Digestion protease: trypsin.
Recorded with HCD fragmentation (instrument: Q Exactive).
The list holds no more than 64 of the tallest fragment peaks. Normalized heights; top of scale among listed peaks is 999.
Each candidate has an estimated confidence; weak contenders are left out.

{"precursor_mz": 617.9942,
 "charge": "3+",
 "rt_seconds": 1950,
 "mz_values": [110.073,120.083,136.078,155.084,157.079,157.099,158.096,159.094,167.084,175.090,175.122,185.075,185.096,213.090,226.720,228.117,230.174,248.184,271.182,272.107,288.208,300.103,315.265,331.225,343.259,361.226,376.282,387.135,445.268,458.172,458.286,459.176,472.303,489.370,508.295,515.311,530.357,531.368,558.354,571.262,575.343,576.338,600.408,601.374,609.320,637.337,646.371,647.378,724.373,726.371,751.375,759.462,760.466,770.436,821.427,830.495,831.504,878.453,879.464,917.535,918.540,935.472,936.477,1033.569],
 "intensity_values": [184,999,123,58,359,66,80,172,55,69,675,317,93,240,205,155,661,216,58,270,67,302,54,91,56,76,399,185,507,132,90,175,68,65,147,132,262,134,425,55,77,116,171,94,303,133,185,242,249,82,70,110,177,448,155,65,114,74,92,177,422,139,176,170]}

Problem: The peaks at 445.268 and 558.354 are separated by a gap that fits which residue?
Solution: Measured gap 113.086 versus residue mass 113.084: a match to leucine or isoleucine (L/I).

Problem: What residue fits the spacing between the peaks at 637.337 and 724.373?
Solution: gap=87.036; residue=serine (S); residue mass=87.032

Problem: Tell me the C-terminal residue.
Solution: The residue is arginine (R).

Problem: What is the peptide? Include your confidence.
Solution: {"(tmt)-TNLPDFGGPSEFSVR": 0.99}

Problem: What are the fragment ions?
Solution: 120.083 [imm. F]; 175.122 [y(1)]; 230.174 [whole tag]; 445.268 [b(2)]; 770.436 [b(5)]; 558.354 [b(3)]; 530.357 [a(3)]; 724.373 [y(6)]; 821.427 [y(7)]; 508.295 [y(4)]; 935.472 [y(9)]; 531.368 [a(3) 13C]; 637.337 [y(5)]; 331.225 [b(1)]; 158.096 [y(1)-NH3]; 361.226 [y(3)]; 878.453 [y(8)]; 571.262 [int(PDFGGP)]

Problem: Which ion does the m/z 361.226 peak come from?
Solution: m/z 361.226 is due to y(3), that is, the last 3 residues (SVR), charge 1+.

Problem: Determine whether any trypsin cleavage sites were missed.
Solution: No site was missed.

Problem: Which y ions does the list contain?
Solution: y1, y3, y4, y5, y6, y7, y8 and y9.

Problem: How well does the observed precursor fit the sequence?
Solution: m/z calculated: 617.9861. Resulting error: +13.1 ppm.